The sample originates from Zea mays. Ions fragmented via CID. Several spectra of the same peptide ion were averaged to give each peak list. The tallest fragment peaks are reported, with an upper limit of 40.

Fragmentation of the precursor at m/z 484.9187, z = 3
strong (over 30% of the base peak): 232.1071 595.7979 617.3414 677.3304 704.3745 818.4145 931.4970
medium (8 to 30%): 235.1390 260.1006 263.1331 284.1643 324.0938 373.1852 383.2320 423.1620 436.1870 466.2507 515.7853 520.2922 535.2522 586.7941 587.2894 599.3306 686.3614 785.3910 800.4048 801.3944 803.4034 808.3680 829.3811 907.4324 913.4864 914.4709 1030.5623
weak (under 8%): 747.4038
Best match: VYC(cam)VLNSPHVHK [near certain]
Modified residues: carbamidomethylation on C3
Order not shown by the fragments: H11-K12
Peak annotations: C(cam)V-CO internal = 232.11 | a2 = 235.14 | C(cam)V internal = 260.10 | b2 = 263.13 | y2 = 284.16 | YC(cam) internal = 324.09 | C(cam)VL internal = 373.19 | y3 = 383.23 | b3 = 423.16 | NSPH internal = 436.19 | y8^2 = 466.25 | y9^2 = 515.79 | y4 = 520.29 | y10-H2O^2 = 586.79 | y10-NH3^2 = 587.29 | y10^2 = 595.80 | y5 = 617.34 | y11^2 = 677.33 | y6-H2O = 686.36 | y6 = 704.37 | y7-H2O = 800.40 | y7-NH3 = 801.39 | y7 = 818.41 | y8-H2O = 913.49 | y8-NH3 = 914.47 | y8 = 931.50 | y9 = 1030.56